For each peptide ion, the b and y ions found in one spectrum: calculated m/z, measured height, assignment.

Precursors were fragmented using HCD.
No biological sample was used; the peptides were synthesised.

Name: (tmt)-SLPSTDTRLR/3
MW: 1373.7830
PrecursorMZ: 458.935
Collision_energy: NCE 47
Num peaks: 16
175.12 48 y1
222.66 7 y3++
273.18 72 y4++
288.20 33 y2
317.20 100 b1
381.22 1 y6++
424.73 2 y7++
430.29 71 b2
473.26 9 y8++
527.34 3 b3
529.80 1 y9++
545.35 6 y4
614.37 4 b4
830.45 3 b6
848.46 2 y7
945.51 1 y8

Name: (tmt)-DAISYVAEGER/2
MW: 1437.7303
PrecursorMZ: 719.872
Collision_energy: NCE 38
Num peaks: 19
175.12 100 y1
304.16 6 y2
345.20 94 b1
361.18 92 y3
416.23 88 b2
490.23 9 y4
529.32 55 b3
561.26 16 y5
616.35 68 b4
660.33 14 y6
779.41 78 b5
823.39 14 y7
878.48 48 b6
910.43 38 y8
949.52 24 b7
1023.51 17 y9
1078.56 13 b8
1094.55 62 y10
1135.58 3 b9

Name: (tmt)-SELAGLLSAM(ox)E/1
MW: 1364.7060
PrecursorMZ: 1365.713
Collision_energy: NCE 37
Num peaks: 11
295.10 3 y2
317.20 11 b1
446.24 55 b2
453.16 1 y4
559.33 46 b3
630.37 43 b4
687.39 100 b5
800.47 69 b6
913.56 32 b7
1000.59 19 b8
1071.62 5 b9

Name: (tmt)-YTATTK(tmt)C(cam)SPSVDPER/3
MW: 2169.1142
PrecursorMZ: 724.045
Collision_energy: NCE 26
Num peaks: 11
175.12 5 y1
393.23 1 b1
401.21 55 y3
562.84 2 b6++
642.85 2 b7++
686.37 4 b8++
702.36 3 y10++
827.95 2 b11++
885.46 100 b12++
889.45 2 y14++
998.51 6 b14++

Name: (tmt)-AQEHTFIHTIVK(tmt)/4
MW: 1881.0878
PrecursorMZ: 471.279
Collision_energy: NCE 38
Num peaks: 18
301.21 10 b1
348.19 27 b4++
376.28 68 y1
398.55 6 b8+++
398.71 43 b5++
429.27 19 b2
432.23 3 b9+++
472.25 32 b6++
475.34 100 y2
528.79 21 b7++
558.31 31 b3
588.43 24 y3
597.32 6 b8++
689.48 12 y4
695.37 7 b4
796.42 5 b5
943.48 5 b6
1056.57 7 b7

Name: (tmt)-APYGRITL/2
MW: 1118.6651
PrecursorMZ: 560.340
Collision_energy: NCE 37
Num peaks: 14
132.10 7 y1
233.15 27 y2
301.21 100 b1
346.23 1 y3
387.73 65 b5++
398.26 5 b2
410.24 4 y7++
444.27 7 b6++
494.79 11 b7++
502.33 2 y4
559.36 7 y5
618.34 12 b4
722.42 5 y6
819.47 67 y7

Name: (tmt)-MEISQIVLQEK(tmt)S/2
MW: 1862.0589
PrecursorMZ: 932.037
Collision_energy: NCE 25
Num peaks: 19
361.21 16 b1
463.31 25 y2
490.25 26 b2
592.35 19 y3
603.34 23 b3
690.37 10 b4
720.41 22 y4
818.43 20 b5
833.49 34 y5
879.52 100 b11++
1030.58 26 b7
1045.65 16 y7
1143.66 17 b8
1173.70 8 y8
1260.74 24 y9
1271.72 13 b9
1373.82 16 y10
1400.77 14 b10
1502.86 8 y11

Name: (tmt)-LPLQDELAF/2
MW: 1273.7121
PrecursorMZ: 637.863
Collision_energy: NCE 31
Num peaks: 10
166.09 14 y1
237.12 11 y2
343.25 14 b1
440.31 1 b2
553.39 26 b3
681.45 30 b4
796.48 31 b5
925.52 100 b6
1038.60 20 b7
1109.64 5 b8

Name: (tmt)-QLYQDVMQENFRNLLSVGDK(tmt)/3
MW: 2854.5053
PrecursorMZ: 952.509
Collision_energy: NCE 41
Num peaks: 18
120.08 10 immonium F
358.23 100 b1
376.28 96 y1
471.31 49 b2
491.30 10 y2
548.32 34 y3
634.38 27 b3
647.39 11 y4
734.42 24 y5
746.43 7 y11++
762.43 11 b4
847.51 15 y6
877.46 65 b5
891.45 6 b12++
960.59 7 y7
976.53 20 b6
990.03 7 y15++
1107.57 10 b7

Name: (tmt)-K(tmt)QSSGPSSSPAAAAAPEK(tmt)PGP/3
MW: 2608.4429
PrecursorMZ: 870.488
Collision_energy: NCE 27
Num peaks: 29
270.14 9 y3
427.25 17 y6++
462.77 6 y7++
473.79 2 b5++
565.83 2 b7++
609.35 6 b8++
627.40 5 y4
652.86 43 b9++
653.37 25 y12++
696.89 2 y13++
701.39 2 b10++
736.91 21 b11++
772.43 33 b12++
807.95 52 b13++
843.46 60 b14++
853.50 73 y6
860.96 2 y17++
878.98 100 b15++
889.55 2 b4
924.54 21 y7
992.03 3 b17++
995.57 15 y8
1066.61 11 y9
1137.65 5 y10
1170.66 7 b18++
1208.68 2 y11
1217.69 2 b8
1304.72 10 b9
1305.74 13 y12